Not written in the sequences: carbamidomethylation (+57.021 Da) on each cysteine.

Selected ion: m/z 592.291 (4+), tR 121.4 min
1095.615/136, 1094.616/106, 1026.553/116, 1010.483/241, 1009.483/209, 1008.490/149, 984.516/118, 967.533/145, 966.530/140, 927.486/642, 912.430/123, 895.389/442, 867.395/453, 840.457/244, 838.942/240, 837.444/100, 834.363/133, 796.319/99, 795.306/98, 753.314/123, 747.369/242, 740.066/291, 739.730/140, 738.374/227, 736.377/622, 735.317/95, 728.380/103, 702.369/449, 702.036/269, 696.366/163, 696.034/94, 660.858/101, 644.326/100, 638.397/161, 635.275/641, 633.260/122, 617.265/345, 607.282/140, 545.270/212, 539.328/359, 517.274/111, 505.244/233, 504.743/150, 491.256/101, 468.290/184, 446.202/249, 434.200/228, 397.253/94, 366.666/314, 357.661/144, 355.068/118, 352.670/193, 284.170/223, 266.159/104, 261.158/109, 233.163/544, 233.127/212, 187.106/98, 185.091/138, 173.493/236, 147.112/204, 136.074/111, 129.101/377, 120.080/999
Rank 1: unidentified

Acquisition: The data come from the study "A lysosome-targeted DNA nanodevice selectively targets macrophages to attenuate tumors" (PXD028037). Material from Mus musculus was analysed. Peptides were generated by digestion with trypsin. MS/MS on Orbitrap Fusion Lumos, fragmentation by HCD.